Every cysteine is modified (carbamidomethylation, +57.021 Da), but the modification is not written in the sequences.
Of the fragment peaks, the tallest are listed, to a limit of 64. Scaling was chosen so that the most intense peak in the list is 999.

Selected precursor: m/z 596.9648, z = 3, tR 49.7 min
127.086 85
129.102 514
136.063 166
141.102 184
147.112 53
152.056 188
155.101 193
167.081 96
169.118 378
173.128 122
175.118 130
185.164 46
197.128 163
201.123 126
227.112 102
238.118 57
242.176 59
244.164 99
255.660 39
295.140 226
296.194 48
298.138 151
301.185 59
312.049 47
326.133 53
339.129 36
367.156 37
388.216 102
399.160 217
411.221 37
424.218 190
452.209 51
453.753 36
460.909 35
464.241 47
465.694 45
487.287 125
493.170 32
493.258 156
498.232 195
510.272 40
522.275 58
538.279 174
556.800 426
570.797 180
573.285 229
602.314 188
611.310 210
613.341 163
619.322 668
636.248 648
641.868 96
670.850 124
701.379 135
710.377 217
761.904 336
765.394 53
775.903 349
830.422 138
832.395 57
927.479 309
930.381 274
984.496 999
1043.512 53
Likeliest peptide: APS[Phospho]LDIKGPEVDVSGPK (very high)
Formula: C75H126N19O29P | Calculated monoisotopic mass: 1787.8706 Da | Error: +1.1 ppm | Share of listed intensity explained: 40% | Source protein: Neuroblast differentiation-associated protein AHNAK (AHNAK, Q09666) | Protein positions: 3324-3340 | Protein's organism: Homo sapiens | Observed mass: 1787.873 Da | Order not shown by the fragments: P2-L4
Identified fragments:
y1-H2O 129.102
a2 141.102
y1 147.112
b3-H3PO4 238.118
y2 244.164
y3 301.185
y4 388.216
y9++ 464.241
y5 487.287
int. PS[Phospho]LD 493.170
y11++ 556.800
y16+++ 573.285
y6 602.314
y12++ 613.341
y13++ 670.850
y7 701.379
y15-H3PO4++ 761.904
y8 830.422
y9 927.479
y10 984.496

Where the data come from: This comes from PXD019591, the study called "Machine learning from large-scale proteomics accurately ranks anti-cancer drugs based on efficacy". Species of origin: Homo sapiens. Proteomic and phosphoproteomic profiling of a panel of AML, esophageal and hepatocellular carcinoma cell lines, each grown in three independent cultures, to train a machine learning model that ranks anti-cancer drugs by efficacy. Runs are basal profiles without drug treatment. Sample conditions: material: cancer cell line. Cleaved with trypsin. Spectra from Q Exactive Plus.